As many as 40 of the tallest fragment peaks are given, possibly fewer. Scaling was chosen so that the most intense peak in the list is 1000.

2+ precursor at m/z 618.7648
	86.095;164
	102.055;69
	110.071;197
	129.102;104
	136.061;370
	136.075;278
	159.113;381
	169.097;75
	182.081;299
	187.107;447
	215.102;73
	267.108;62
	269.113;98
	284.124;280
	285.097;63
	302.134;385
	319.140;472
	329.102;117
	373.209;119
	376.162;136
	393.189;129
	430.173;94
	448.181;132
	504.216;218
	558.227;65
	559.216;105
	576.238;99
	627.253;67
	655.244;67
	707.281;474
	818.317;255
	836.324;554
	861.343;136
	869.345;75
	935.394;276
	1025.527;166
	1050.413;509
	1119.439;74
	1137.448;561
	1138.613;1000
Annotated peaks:
y(1) +Y: 182.081
y(2) +H: 319.140
y(3) +E: 448.181
y(4) +Q: 576.238
y(5) +M: 707.281
y(6) +E: 836.324
y(7) +V: 935.394
y(8) +D: 1050.413
y(9) +S: 1137.448
b(2) +VS: 187.107
b(3) +D: 302.134
y(3)-18: 430.173
y(4)-18: 558.227
y(4)-17: 559.216
y(6)-18: 818.317
y(9)-18: 1119.439
b(2)-18: 169.097
b(3)-18: 284.124
a(2): 159.113
internal-DV: 215.102
internal-EH: 267.108
imm. E: 102.055
imm. H: 110.071
imm. Y: 136.075
Rank 1: VSDVEMQEHY, probability 0.99
Mods: none
Monoisotopic mass: 1235.5129 Da
Precursor mass error: +1.8 ppm
Matched intensity: 67%
Backbone bonds with an ion: 9 of 9
Protein match: Splicing factor U2AF 35 kDa subunit (U2AF1, Q01081)
Measured neutral mass: 1235.515 Da
Stretches of unproven order: none

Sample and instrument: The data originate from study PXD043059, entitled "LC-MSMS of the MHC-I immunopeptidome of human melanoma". The sample material stems from Homo sapiens. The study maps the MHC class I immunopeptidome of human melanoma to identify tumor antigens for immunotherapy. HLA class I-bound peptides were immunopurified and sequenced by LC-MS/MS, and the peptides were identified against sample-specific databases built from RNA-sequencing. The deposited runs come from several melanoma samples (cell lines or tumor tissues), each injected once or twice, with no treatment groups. Sample conditions: extract: MHC class I immunoprecipitated peptides. Enzyme: none (no digestion step). Instrument used: orbitrap.